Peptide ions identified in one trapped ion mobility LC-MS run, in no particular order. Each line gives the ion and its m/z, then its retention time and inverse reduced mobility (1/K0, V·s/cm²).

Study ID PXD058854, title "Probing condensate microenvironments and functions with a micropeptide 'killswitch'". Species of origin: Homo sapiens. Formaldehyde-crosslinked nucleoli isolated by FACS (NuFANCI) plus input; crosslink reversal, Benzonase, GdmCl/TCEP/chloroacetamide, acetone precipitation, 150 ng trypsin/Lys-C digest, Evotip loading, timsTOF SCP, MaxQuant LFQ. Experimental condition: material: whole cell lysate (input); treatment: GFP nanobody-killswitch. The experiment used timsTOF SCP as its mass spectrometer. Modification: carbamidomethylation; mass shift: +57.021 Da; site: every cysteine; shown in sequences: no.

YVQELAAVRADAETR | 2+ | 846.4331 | 27.1 min | 1.142
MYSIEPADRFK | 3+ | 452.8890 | 28.0 min | 0.761
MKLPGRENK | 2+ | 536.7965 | 12.2 min | 0.867
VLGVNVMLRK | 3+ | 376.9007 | 32.4 min | 0.702
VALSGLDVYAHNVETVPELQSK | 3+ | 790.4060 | 43.9 min | 0.950
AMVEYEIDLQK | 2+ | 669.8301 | 35.3 min | 0.978
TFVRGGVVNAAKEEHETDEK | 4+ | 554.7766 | 16.5 min | 0.847
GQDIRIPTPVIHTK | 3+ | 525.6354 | 30.8 min | 0.806
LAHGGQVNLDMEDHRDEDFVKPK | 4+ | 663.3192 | 25.3 min | 0.917
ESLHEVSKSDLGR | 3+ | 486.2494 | 15.5 min | 0.788
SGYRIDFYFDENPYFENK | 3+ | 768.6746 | 47.5 min | 0.898
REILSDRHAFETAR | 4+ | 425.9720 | 17.9 min | 0.763
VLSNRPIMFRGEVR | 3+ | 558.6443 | 26.1 min | 0.867
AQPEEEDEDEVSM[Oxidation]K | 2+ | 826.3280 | 13.4 min | 1.011
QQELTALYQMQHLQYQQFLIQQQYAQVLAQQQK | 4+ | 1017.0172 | 55.4 min | 1.170
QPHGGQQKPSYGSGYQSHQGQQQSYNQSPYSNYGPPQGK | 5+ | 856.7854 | 19.3 min | 1.015
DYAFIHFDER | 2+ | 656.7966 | 38.7 min | 0.971
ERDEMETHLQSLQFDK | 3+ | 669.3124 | 31.0 min | 0.871
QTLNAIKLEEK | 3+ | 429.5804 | 24.2 min | 0.739
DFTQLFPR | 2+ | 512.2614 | 44.1 min | 0.830
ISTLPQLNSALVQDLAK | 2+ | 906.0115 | 51.6 min | 1.158
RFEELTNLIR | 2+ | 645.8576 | 38.4 min | 0.964
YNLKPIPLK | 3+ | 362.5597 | 29.4 min | 0.741
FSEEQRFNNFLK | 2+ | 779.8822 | 33.1 min | 1.055
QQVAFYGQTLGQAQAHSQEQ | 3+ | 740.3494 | 31.4 min | 0.983
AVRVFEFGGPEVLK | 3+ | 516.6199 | 41.3 min | 0.836
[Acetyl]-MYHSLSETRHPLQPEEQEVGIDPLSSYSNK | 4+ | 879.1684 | 40.4 min | 0.962
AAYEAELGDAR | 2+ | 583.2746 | 20.7 min | 0.876
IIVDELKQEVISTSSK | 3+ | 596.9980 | 38.4 min | 0.860
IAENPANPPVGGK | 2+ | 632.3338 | 17.2 min | 0.917
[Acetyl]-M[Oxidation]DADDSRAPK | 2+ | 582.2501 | 11.2 min | 0.906
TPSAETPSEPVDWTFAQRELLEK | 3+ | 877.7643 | 45.6 min | 1.052
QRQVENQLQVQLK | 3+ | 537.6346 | 24.6 min | 0.794
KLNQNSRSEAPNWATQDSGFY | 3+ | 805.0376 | 32.1 min | 0.916
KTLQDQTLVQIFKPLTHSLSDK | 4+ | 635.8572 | 47.0 min | 0.883
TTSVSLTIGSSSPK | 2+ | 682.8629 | 27.9 min | 1.022
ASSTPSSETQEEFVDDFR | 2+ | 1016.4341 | 35.7 min | 1.152
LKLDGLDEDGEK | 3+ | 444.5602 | 25.3 min | 0.768
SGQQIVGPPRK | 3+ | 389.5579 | 13.8 min | 0.705
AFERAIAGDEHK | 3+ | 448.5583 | 13.6 min | 0.768
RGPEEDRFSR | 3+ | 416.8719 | 11.5 min | 0.736